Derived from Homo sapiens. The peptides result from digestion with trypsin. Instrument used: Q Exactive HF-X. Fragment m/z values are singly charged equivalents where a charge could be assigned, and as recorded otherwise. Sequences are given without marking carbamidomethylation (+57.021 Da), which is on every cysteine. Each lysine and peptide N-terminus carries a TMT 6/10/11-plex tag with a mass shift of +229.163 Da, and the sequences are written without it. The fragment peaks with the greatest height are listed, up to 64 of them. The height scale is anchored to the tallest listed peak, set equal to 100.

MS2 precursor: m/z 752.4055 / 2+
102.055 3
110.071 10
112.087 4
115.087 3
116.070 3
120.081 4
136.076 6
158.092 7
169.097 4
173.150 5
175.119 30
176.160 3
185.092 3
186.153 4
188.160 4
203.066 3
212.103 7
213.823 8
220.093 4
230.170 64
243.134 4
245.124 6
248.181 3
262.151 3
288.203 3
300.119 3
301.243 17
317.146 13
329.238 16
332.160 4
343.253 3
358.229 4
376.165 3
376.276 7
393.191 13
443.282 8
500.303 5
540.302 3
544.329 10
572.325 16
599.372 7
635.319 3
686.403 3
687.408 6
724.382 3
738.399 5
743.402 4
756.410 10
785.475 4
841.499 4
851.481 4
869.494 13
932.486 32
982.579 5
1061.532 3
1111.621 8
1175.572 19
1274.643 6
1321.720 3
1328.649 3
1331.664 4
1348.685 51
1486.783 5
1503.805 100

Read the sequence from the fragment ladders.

The precursor m/z of 752.4055 at charge 2+ translates to a neutral mass of 1502.796 Da.

y ions in order from the C-terminus, measured from water plus a proton (19.018):
y1 175.119: +156.101 = R
y2 262.151: +87.032 = S
y3 393.191: +131.040 = M
y5 635.319: +242.128 = perhaps E + L/I (order unknown)
y ion 932.486: +297.167 = a gap that this step does not resolve
y ion 1061.532: +129.046 = E
y ion 1175.572: +114.040 = N
Difference between MH+ and the last y ion: 328.23 = V with the terminal +229.16

b ions read from the N-terminal end; the starting point is a proton (1.007):
b1 329.238: +328.231 = V with the terminal +229.16
b2 443.282: +114.044 = N
b3 572.325: +129.043 = E
b5 756.410: +184.085 = perhaps P + S (order unknown)
b6 869.494: +113.084 = L/I
b7 982.579: +113.085 = L/I
b8 1111.621: +129.042 = E
Taking water and the last b ion from MH+ leaves 374.17 = a gap that this step does not resolve

What the steps support is VNE[184.085 Da]LLEMSR; they leave the rest open. Any L could be I.

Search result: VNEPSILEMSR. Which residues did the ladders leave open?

PS accounts for the 184.085 gap (calc. 184.085).
Whole peptide: calculated 1502.797 Da, measured 1502.796.

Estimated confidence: high, 99%
Assigned peaks: 1503.805 precursor, 230.170 tag ion, 932.486 y8, 175.119 y1, 1175.572 y10, 301.243 a1, 572.325 b3, 329.238 b1, 869.494 b6, 393.191 y3, 756.410 b5, 544.329 a3, 443.282 b2, 1111.621 b8, 158.092 y1-NH3, 245.124 y2-NH3, 982.579 b7, 738.399 b5-H2O, 112.087 imm R-NH3, 841.499 a6, 851.481 b6-H2O, 743.402 precursor-H2O++, 376.165 y3-NH3, 102.055 imm E, 262.151 y2, 1061.532 y9, 635.319 y5, 540.302 int(PSILE)